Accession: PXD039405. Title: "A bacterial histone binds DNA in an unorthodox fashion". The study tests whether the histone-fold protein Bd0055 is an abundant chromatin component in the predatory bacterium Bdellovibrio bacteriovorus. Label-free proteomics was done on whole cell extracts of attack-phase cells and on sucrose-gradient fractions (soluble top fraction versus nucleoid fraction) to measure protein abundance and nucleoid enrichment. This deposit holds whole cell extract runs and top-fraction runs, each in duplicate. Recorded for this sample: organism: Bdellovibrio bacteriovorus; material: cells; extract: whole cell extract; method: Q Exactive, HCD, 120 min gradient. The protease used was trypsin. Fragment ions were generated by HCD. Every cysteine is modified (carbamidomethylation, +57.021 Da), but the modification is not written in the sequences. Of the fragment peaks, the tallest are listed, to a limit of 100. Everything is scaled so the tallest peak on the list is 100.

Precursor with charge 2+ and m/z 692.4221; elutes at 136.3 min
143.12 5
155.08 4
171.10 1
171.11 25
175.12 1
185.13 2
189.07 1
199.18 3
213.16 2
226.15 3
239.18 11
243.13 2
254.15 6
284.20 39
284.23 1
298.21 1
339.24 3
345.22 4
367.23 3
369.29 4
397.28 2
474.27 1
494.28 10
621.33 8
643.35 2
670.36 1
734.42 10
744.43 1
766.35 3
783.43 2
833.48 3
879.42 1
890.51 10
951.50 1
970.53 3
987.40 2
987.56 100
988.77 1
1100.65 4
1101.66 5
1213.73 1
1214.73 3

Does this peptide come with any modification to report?
No, none.

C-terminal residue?
Arginine [R].

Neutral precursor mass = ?
1382.830 Da, obtained as 2 × (m/z − 1.00728).

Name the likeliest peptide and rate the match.
VALLPGVIFELGR
Chance of being right: 0.99

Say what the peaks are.
y1 175.12 | y3 345.22 | y4 474.27 | y5 621.33 | y6 734.42 | y7 833.48 | y8 890.51 | y9 987.56 | y9^2+ 494.28 | y10 1100.65 | y11 1213.73 | b2 171.11 | b3 284.20 | b4 397.28 | y9-NH3 970.53 | a2 143.12 | a4 369.29 | internal PG 155.08 | internal AL 185.13 | internal VI 213.16 | internal EL 243.13 | internal PGV 254.15 | internal ALL 298.21 | internal LPGV 367.23 | internal PGVIFE 643.35 | y10 iso1 1101.66

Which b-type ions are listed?
b2, b3 and b4.